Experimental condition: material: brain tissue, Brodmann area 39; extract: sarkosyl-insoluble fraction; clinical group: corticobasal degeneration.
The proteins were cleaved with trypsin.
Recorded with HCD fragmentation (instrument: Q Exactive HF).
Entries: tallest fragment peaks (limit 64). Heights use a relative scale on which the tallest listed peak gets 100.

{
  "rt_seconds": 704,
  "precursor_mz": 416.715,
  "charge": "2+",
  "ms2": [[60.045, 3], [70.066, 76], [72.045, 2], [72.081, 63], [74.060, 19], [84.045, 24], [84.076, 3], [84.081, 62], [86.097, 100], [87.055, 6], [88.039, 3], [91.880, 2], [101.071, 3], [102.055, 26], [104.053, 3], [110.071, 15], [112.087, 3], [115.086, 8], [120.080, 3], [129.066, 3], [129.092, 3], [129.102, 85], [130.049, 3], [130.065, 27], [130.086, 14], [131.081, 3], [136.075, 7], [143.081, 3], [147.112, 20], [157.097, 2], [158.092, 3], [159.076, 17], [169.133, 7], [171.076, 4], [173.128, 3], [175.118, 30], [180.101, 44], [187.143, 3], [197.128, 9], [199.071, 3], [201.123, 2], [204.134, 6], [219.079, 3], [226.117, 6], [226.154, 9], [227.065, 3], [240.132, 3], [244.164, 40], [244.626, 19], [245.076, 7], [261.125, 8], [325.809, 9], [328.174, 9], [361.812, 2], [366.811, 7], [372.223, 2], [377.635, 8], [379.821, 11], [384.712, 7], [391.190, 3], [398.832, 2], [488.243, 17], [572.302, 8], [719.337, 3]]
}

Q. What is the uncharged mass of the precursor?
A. Neutral mass = 2 × (m/z − 1.00728) = 831.415 Da.

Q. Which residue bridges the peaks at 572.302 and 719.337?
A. That is a gap of 147.035, so it matches methionine (M) with oxidation (residue mass 147.035).

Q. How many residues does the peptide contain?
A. The peptide has 8 residues.

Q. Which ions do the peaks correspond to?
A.
147.112: y1 +K
244.164: y2 +P
372.223: y4 +GA
572.302: y6 +AE
719.337: y7 +M[Oxidation]
261.125: b2 +LM[Oxidation]
129.102: y1-H2O
130.086: y1-NH3
226.154: y2-H2O
197.128: b2-CH4SO
384.712: parent-CH4SO++
226.117: GAP internal
70.066: imm(P)
84.045: imm(E-H2O)
84.081: imm(K-NH3)
86.097: imm(L/I)
102.055: imm(E)
104.053: imm(M)

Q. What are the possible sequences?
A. LM[Oxidation]AEGAPK, probability 0.99

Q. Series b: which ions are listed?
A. b2.

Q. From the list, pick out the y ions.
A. y1, y2, y4, y6 and y7.

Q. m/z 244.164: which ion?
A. The annotation at m/z 244.164 is y2, which stands for the last 2 residues (PK), charge 1+.